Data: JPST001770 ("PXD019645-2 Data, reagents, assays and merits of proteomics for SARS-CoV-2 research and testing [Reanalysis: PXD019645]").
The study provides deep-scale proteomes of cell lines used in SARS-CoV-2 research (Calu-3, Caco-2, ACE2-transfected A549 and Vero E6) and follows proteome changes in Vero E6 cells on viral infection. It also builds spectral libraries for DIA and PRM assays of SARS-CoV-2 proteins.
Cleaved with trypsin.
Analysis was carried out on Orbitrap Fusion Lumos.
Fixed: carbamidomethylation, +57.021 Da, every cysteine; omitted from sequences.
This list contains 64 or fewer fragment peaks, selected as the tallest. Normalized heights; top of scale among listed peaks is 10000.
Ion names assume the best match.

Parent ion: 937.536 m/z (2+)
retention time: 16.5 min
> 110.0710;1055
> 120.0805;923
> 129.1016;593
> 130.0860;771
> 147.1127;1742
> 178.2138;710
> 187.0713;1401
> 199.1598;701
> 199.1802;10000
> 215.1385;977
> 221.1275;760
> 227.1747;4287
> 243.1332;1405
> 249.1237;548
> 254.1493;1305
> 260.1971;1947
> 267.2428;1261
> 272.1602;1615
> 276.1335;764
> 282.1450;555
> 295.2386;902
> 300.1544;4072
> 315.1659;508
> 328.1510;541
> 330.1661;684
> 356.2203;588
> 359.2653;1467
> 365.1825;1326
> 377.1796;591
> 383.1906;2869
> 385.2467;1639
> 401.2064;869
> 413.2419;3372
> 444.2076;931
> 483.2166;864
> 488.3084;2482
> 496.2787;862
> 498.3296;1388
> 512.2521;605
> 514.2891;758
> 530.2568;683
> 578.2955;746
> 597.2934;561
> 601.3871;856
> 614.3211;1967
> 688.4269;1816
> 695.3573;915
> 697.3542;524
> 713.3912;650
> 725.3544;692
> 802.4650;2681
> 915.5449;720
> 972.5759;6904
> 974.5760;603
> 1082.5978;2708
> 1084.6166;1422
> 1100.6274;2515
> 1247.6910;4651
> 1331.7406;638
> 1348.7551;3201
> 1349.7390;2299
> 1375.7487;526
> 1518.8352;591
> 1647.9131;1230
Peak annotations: y1 +K at 147.1127, y2 +L at 260.1971, y3 +V at 359.2653, y4 +E at 488.3084, y5 +L at 601.3871, y6 +S at 688.4269, y7 +N at 802.4650, y8 +L at 915.5449, y9 +G at 972.5759, y10 +Q at 1100.6274, y11 +F at 1247.6910, y12 +T at 1348.7551, y14 +GL at 1518.8352, y15 +E at 1647.9131, b2 +LI at 227.1747, b3 +E at 356.2203, b4 +G at 413.2419, y1-H2O at 129.1016, y1-NH3 at 130.0860, y12-NH3 at 1331.7406, a2 at 199.1802, a4 at 385.2467, EG internal at 187.0713, LT internal at 215.1385, TF-CO internal at 221.1275, IE internal at 243.1332, TF internal at 249.1237, GLT-H2O internal at 254.1493, GLT internal at 272.1602, FQ internal at 276.1335, IEG-H2O internal at 282.1450, IEG internal at 300.1544, LNS internal at 315.1659, SLE internal at 330.1661, TFQ internal at 377.1796, EGLT internal at 401.2064, NSLE internal at 444.2076, Imm-F at 120.0805
ID: LIEGLTFQGLNSLEVLK, 99%
PTMs: none | Elemental formula: C86H144N20O26 | Intensity explained: 72% | Measured neutral mass: 1873.057 Da | Order not fixed by the main ion series: none